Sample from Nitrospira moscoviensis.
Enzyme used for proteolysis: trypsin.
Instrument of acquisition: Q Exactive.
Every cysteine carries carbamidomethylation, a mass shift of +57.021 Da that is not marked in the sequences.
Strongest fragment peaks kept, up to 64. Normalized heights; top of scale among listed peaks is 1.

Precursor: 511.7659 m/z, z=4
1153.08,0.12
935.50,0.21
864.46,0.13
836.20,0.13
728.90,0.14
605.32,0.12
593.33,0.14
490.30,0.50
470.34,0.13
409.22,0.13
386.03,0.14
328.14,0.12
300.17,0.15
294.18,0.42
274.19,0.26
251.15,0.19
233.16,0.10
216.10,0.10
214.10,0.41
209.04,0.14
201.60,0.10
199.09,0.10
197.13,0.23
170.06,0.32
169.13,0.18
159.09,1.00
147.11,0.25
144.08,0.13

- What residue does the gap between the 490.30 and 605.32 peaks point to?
  The spacing comes out at 115.02. That corresponds to aspartate (D), residue mass 115.03.

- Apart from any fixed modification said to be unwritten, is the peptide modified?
  Modifications to report: none.

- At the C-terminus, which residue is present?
  Lysine (K)

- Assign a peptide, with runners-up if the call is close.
  WWSQSAIHLAMKDPVFK
Probability: 0.99

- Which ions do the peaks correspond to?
  147.11 = y(1); 159.09 = imm(W); 197.13 = y(3)^2; 216.10 = int. SQ; 251.15 = int. IH; 294.18 = y(2); 409.22 = int. SAIH; 490.30 = y(4); 593.33 = y(10)^2; 605.32 = y(5); 728.90 = y(13)^2; 864.46 = y(7); 935.50 = y(8)

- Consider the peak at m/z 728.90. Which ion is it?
  The ion at m/z 728.90 is y(13)^2, corresponding to the last 13 residues (SAIHLAMKDPVFK), charge 2+.

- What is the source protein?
  Bifunctional protein PutA (putA, A0A0K2GCA8), residues 50 to 66.

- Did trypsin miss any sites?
  Yes: after K12 (1 in all).

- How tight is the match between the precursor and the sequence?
  By calculation the m/z is 511.7673, which means an error of -2.7 ppm.